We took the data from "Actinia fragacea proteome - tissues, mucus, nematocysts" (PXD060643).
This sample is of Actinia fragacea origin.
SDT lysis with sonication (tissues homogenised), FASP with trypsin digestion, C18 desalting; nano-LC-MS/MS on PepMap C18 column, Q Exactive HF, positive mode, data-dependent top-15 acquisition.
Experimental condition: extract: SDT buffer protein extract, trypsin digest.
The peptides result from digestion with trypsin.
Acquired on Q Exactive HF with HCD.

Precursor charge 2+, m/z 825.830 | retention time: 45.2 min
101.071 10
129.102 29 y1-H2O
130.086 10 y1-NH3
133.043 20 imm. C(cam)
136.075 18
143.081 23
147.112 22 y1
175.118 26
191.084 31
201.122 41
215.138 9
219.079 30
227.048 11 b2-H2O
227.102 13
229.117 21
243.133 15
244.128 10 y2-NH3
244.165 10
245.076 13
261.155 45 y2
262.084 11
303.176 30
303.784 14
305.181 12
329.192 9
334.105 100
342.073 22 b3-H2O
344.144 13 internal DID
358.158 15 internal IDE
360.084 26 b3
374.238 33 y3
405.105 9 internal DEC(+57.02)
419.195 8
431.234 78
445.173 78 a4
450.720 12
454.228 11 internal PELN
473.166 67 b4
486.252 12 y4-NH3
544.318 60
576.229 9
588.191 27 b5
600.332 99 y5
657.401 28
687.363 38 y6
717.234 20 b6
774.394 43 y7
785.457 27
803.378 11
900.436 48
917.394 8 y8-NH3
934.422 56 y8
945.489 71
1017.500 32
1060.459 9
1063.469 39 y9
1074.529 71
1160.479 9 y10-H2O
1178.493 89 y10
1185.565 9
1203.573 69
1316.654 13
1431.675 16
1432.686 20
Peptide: C(+39.99)TDIDEC(+57.02)SSPELNK, moderate